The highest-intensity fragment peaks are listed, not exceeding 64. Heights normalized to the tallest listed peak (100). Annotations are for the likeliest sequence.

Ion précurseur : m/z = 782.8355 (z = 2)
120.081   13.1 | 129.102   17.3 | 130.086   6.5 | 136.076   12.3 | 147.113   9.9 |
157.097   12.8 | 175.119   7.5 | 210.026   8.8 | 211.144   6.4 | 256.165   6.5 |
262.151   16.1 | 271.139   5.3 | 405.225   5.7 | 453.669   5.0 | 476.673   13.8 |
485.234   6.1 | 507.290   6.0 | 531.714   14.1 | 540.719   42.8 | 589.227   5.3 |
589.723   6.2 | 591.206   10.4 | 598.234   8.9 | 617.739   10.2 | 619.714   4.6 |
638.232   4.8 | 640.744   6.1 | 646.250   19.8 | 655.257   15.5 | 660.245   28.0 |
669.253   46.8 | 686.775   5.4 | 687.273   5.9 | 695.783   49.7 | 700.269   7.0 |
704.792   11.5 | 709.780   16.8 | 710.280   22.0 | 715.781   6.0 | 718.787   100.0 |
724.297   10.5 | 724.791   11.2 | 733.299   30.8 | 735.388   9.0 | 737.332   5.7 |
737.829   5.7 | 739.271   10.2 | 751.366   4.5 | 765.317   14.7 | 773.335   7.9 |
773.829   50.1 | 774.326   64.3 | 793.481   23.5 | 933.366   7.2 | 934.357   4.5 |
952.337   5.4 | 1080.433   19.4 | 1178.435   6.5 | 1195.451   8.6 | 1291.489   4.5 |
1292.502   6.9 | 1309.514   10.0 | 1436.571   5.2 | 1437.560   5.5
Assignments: no assignments
Potential peptides: unassigned

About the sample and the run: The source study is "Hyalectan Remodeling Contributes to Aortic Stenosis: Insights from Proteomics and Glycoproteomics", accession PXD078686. The sample was sourced from Homo sapiens. Enzyme used for proteolysis: trypsin. Data were collected with HCD fragmentation on Q Exactive HF.